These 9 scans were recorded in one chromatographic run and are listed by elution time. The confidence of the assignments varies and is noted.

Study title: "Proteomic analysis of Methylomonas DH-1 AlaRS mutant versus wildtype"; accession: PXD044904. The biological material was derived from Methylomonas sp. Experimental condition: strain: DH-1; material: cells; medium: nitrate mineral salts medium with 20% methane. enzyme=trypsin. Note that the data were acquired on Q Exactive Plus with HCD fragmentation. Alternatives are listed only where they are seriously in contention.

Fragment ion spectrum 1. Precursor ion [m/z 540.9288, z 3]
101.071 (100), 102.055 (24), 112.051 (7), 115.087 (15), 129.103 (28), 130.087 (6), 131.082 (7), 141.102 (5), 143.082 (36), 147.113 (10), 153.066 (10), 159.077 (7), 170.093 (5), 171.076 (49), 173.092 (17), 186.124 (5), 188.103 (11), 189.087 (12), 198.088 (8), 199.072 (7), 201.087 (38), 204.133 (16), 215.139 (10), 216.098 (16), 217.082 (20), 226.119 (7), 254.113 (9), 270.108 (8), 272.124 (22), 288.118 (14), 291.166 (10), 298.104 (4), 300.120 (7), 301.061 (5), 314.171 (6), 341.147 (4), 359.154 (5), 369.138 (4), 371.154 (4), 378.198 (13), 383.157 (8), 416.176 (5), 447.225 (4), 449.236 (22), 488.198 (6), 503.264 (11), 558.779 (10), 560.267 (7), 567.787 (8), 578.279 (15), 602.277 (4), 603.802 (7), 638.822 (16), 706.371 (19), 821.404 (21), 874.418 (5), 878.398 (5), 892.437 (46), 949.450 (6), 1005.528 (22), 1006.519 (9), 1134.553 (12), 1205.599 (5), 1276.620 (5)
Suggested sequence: (+57.02)-ASEAAEIADKEASSGK
ID confidence: leaning, 65%
Alternative assignments: another sequence or form, doubtful, 35%
Precursor neutral mass: 1619.765 Da
Assignments:
101.071: a1
102.055: imm. E
115.087: internal AA-CO
129.103: y1-H2O
130.087: y1-NH3
131.082: internal AS-CO
143.082: internal AA
147.113: y1
159.077: internal AS
173.092: internal EA-CO
186.124: y2-H2O
188.103: a2
189.087: internal SE-CO
198.088: b2-H2O
199.072: internal SE-H2O
201.087: internal EA
204.133: y2
216.098: b2
217.082: internal SE
254.113: internal EAA-H2O
270.108: internal SEA-H2O
272.124: internal EAA
288.118: internal SEA
291.166: y3
314.171: internal AEI
359.154: internal SEAA
378.198: y4
416.176: b4
449.236: y5
503.264: y10 2+
558.779: y11-H2O 2+
560.267: y6-H2O
567.787: y11 2+
578.279: y6
638.822: y13 2+
706.371: y7
821.404: y8
874.418: y9-H2O
892.437: y9
1005.528: y10
1134.553: y11
1205.599: y12

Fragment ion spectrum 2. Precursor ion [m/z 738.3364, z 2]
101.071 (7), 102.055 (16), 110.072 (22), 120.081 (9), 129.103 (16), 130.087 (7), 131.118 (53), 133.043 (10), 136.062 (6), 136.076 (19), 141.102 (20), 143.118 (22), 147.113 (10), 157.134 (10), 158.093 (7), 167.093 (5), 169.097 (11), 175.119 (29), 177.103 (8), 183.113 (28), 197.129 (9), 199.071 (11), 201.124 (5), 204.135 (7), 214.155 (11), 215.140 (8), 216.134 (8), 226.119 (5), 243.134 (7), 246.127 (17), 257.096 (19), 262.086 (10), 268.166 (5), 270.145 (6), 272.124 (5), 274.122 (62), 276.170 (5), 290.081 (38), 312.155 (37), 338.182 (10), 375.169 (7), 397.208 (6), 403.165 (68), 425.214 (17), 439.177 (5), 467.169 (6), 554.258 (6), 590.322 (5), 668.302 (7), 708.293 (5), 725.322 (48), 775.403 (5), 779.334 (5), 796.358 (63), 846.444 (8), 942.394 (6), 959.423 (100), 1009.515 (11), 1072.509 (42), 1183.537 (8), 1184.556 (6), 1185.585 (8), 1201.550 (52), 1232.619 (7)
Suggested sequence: LC(+57.02)EIYAGNESYR selected as M+1
ID confidence: confident, 99%
Alternative assignments: none
Precursor neutral mass: 1474.658 Da (M+1 peak)
Assignments:
102.055: imm. E
133.043: imm. C(cam)
136.076: imm. Y
158.093: y1-NH3
175.119: y1
215.140: internal EI-CO
243.134: internal EI
246.127: a2
262.086: internal C(+57.02)E-CO
274.122: b2
290.081: internal C(+57.02)E
338.182: y2
375.169: a3
403.165: b3
425.214: y3
554.258: y4
668.302: y5
708.293: y6-NH3
725.322: y6
779.334: y7-NH3
796.358: y7
942.394: y8-NH3
959.423: y8
1072.509: y9
1183.537: y10-H2O
1201.550: y10

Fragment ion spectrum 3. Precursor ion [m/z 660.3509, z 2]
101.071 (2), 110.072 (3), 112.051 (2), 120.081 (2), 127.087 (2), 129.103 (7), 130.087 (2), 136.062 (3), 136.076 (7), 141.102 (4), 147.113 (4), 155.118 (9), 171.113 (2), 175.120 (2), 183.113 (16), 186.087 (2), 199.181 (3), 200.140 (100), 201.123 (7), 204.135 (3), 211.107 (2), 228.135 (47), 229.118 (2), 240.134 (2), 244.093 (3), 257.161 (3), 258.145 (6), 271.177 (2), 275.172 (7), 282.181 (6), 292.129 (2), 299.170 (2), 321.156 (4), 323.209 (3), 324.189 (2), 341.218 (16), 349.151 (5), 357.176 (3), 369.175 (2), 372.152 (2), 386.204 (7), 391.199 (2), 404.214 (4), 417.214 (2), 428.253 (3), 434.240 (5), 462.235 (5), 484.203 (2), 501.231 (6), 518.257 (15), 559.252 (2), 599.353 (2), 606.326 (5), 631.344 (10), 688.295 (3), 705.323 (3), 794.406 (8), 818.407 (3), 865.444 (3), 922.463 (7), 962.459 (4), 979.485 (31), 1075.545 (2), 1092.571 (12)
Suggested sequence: NLIGGAYLNEQK
ID confidence: confident, 99%
Alternative assignments: none
Precursor neutral mass: 1318.687 Da
Assignments:
101.071: imm. Q
129.103: y1-H2O
130.087: y1-NH3
136.076: imm. Y
147.113: y1
171.113: internal IG
186.087: internal GGA
200.140: a2
211.107: b2-NH3
228.135: b2
244.093: internal NE
257.161: y2-H2O
258.145: y2-NH3
275.172: y2
292.129: internal GAY
299.170: internal IGGA
323.209: b3-H2O
324.189: b3-NH3
341.218: b3
349.151: internal GGAY
357.176: internal LNE
372.152: internal NEQ
386.204: y3-H2O
391.199: internal YLN
404.214: y3
462.235: internal AYLN
501.231: y4-NH3
518.257: y4
631.344: y5
794.406: y6
865.444: y7
922.463: y8
962.459: y9-NH3
979.485: y9
1075.545: y10-NH3
1092.571: y10

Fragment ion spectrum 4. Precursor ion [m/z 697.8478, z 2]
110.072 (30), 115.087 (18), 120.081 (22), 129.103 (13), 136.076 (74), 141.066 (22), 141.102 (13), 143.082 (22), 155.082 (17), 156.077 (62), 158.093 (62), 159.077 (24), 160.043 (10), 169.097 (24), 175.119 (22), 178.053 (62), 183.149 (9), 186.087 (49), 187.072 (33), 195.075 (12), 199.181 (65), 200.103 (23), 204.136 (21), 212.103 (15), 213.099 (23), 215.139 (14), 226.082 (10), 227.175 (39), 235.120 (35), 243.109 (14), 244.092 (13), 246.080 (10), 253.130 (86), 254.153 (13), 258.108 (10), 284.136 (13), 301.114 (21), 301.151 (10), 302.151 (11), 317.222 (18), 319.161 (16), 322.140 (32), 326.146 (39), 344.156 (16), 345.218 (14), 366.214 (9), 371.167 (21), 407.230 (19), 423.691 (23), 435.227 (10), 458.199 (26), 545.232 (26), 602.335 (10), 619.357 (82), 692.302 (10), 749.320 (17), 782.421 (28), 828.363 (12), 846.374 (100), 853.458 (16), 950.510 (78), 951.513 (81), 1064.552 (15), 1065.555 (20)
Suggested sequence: AAGENPAYPLSFR selected as M+2
ID confidence: fairly confident, 85%
Alternative assignments: another sequence or form, doubtful, 15%
Precursor neutral mass: 1393.681 Da (M+2 peak)
Assignments:
115.087: a2
120.081: imm. F
136.076: imm. Y
143.082: b2
158.093: y1-NH3
175.119: y1
200.103: b3
258.108: internal AGE
301.114: internal GEN
602.335: y5-NH3
619.357: y5
782.421: y6
853.458: y7
950.510: y8
951.513: y8 13C
1064.552: y9
1065.555: y9 13C

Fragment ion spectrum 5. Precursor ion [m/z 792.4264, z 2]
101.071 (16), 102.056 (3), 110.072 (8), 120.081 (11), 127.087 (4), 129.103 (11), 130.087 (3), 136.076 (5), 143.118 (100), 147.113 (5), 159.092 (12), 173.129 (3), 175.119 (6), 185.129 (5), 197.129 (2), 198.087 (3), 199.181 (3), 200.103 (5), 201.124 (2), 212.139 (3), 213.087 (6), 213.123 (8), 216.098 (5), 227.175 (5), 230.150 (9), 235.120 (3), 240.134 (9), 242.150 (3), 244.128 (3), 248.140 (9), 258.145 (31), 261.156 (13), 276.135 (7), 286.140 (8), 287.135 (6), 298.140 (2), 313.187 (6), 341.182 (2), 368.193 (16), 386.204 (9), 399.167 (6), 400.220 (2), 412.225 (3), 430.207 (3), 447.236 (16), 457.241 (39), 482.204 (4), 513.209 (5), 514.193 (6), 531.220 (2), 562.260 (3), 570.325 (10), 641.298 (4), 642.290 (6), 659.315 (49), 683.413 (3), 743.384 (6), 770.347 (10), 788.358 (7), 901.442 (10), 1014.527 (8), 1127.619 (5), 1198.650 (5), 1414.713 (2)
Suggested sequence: (+57.02)-ISQALLLEPDWNK
ID confidence: leaning, 75%
Alternative assignments: another sequence or form, doubtful, 25%
Precursor neutral mass: 1582.838 Da
Assignments:
101.071: imm. Q
102.056: imm. E
129.103: y1-H2O
130.087: y1-NH3
143.118: a1
147.113: y1
159.092: imm. W
185.129: internal AL
198.087: internal SQ-H2O
199.181: internal LL-CO
200.103: internal QA
213.087: internal PD
216.098: internal SQ
227.175: internal LL
230.150: a2
240.134: b2-H2O
244.128: y2-NH3
258.145: b2
261.156: y2
287.135: internal SQA
313.187: internal QAL
368.193: b3-H2O
386.204: b3
399.167: internal PDW
400.220: internal SQAL
430.207: y3-NH3
447.236: y3
457.241: b4
513.209: internal PDWN
562.260: y4
570.325: b5
642.290: y5-NH3
659.315: y5
683.413: b6
770.347: y6-H2O
788.358: y6
901.442: y7
1014.527: y8
1127.619: y9
1198.650: y10

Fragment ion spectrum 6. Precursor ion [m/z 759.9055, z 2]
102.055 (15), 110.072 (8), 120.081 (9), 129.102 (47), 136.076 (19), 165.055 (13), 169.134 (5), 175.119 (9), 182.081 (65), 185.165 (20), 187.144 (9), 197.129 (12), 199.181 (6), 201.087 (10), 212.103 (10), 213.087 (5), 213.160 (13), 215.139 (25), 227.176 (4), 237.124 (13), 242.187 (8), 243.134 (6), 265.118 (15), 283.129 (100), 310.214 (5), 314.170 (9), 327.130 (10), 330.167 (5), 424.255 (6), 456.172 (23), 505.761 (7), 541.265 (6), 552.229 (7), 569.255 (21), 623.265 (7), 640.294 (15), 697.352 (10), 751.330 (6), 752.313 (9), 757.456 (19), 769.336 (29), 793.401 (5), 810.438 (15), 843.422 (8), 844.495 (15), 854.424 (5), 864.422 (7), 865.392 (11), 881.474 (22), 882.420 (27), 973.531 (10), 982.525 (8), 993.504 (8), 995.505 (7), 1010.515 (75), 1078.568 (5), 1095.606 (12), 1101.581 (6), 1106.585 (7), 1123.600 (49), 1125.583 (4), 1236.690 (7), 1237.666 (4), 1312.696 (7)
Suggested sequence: KLPDNELAELITY
ID confidence: confident, 99%
Alternative assignments: none
Precursor neutral mass: 1517.796 Da
Assignments:
102.055: imm. E
136.076: imm. Y
182.081: y1
187.144: internal IT-CO
197.129: internal IT-H2O
199.181: internal LI-CO
201.087: internal AE
213.087: internal PD
215.139: internal IT
227.176: internal LI
242.187: b2
243.134: internal EL
265.118: y2-H2O
283.129: y2
314.170: internal ELA
327.130: internal PDN
456.172: internal PDNE
505.761: b9 2+
569.255: internal PDNEL
640.294: internal PDNELA
697.352: b6
810.438: b7
881.474: b8
982.525: a9
1010.515: b9
1095.606: a10
1123.600: b10
1236.690: b11

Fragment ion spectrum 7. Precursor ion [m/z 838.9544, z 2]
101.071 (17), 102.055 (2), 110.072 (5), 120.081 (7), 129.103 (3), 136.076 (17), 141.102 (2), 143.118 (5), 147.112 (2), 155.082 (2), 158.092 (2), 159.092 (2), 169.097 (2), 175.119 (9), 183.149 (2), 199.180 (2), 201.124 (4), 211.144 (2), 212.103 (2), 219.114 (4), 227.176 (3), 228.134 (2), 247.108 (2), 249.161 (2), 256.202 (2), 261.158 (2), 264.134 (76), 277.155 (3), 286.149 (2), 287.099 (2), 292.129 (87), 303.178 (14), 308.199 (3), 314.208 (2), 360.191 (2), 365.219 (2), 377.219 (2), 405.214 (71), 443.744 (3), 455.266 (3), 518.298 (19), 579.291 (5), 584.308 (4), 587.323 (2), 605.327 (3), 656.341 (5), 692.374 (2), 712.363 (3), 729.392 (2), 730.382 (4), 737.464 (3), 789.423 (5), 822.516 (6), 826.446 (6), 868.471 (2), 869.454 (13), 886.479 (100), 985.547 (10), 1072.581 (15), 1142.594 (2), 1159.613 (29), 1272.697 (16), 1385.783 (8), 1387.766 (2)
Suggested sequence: (+57.02)-AYLLSSVPPIFEQR
ID confidence: leaning, 75%
Alternative assignments: another sequence or form, doubtful, 25%
Precursor neutral mass: 1675.894 Da
Assignments:
101.071: a1
102.055: imm. E
120.081: imm. F
136.076: imm. Y
158.092: y1-NH3
175.119: y1
183.149: internal PI-CO
199.180: internal LL-CO
201.124: internal LS
211.144: internal PI
227.176: internal LL
249.161: internal YL-CO
261.158: internal IF
264.134: a2
277.155: internal YL
286.149: y2-NH3
292.129: b2
303.178: y2
308.199: internal PPI
314.208: internal LLS
377.219: a3
405.214: b3
443.744: y7 2+
455.266: internal PPIF
518.298: b4
579.291: y4
584.308: internal PPIFE
587.323: b5-H2O
605.327: b5
712.363: internal PPIFEQ
789.423: y6
868.471: y7-H2O
869.454: y7-NH3
886.479: y7
1072.581: y9
1142.594: y10-NH3
1159.613: y10
1272.697: y11
1385.783: y12

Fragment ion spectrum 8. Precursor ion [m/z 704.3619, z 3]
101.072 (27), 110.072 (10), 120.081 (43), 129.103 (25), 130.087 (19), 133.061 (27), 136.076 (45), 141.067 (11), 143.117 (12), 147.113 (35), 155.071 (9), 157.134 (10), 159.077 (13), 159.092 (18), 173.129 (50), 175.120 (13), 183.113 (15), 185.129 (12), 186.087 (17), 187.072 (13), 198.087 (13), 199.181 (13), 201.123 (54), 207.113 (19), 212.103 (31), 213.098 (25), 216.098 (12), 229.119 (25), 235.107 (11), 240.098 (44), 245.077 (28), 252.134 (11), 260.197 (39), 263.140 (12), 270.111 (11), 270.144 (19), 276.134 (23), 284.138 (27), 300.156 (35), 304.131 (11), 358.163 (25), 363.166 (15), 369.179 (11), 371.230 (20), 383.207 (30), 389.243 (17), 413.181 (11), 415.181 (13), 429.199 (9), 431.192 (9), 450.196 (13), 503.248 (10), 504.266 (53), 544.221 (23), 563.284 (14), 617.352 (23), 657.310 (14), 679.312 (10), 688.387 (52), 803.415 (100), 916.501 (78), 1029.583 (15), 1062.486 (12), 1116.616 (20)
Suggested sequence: ISSFQSGTGQSLLDAIDELK selected as M+2
ID confidence: confident, 99%
Alternative assignments: none
Precursor neutral mass: 2110.064 Da (M+2 peak)
Assignments:
101.072: imm. Q
120.081: imm. F
129.103: y1-H2O
130.087: y1-NH3
141.067: internal GT-H2O
147.113: y1
157.134: internal AI-CO
159.077: internal GT
173.129: a2
183.113: b2-H2O
185.129: internal AI
186.087: internal GQ
187.072: internal DA
198.087: internal QS-H2O
201.123: b2
207.113: internal SF-CO
216.098: internal QS
229.119: internal LD
235.107: internal SF
245.077: internal DE
260.197: y2
270.144: b3-H2O
276.134: internal FQ
300.156: internal LDA
358.163: internal IDE
363.166: internal SFQ
371.230: y3-H2O
389.243: y3
415.181: internal DAID
429.199: internal AIDE
450.196: internal SSFQ
504.266: y4
563.284: b5
617.352: y5
688.387: y6
803.415: y7
916.501: y8
1029.583: y9
1062.486: b11-H2O
1116.616: y10

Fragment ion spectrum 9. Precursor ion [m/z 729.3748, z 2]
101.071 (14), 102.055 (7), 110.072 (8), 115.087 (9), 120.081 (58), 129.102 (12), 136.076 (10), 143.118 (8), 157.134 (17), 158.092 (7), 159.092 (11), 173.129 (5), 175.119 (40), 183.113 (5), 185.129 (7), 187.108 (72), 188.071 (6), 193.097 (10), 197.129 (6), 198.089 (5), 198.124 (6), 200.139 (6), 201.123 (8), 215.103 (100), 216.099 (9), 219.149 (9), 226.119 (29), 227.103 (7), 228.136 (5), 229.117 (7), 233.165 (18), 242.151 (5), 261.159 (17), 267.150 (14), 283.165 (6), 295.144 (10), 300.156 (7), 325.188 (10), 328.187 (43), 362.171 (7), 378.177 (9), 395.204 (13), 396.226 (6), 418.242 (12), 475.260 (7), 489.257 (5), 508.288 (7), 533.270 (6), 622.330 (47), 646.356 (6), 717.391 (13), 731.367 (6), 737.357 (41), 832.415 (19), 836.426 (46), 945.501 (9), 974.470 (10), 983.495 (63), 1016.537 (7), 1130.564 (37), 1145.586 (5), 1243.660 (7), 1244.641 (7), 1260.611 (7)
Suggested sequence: no peptide assigned
Precursor neutral mass: 1456.735 Da